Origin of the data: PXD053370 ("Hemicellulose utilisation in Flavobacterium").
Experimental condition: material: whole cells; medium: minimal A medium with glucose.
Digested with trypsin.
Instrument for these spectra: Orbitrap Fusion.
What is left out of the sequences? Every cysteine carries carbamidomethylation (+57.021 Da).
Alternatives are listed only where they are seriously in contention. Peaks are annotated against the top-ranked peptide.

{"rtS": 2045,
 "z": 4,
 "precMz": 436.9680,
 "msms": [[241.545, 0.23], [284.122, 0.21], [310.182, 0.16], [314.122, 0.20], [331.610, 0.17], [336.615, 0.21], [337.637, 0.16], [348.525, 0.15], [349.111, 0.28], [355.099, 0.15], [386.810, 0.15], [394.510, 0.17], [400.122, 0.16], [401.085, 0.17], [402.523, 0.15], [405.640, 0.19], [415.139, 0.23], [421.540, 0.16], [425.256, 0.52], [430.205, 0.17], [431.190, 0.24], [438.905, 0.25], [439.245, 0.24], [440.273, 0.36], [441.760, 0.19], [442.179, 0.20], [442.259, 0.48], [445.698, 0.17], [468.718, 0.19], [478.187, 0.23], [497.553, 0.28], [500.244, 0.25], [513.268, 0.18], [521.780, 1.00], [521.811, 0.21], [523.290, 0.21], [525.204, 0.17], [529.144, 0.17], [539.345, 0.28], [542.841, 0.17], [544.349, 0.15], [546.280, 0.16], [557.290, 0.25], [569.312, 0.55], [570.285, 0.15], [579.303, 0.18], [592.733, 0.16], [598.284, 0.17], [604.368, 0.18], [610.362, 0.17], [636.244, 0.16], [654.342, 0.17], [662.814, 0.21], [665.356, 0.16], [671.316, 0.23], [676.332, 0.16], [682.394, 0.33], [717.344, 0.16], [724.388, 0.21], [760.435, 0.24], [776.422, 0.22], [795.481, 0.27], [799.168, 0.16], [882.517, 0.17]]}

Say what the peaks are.
  440.273 y3
  569.312 y4
  682.394 y5
  795.481 y6
  882.517 y7
  441.760 y7++
  521.780 y8++
  557.290 y9++
  513.268 y8-NH3++
  671.316 y11-NH3++

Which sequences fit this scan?
AMLANMACSLIEHKR - 90%

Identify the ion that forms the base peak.
Assignment for m/z 521.780: y8++, i.e. the last 8 residues (CSLIEHKR), charge 2+.

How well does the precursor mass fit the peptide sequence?
The computed m/z is 436.9718; the error is therefore -8.8 ppm.

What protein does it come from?
Large ribosomal subunit protein bL17 (rplQ, A0A246GDX3, Flavobacterium columnare), residues 19 to 33 (not unique: other genes encoding it, 1).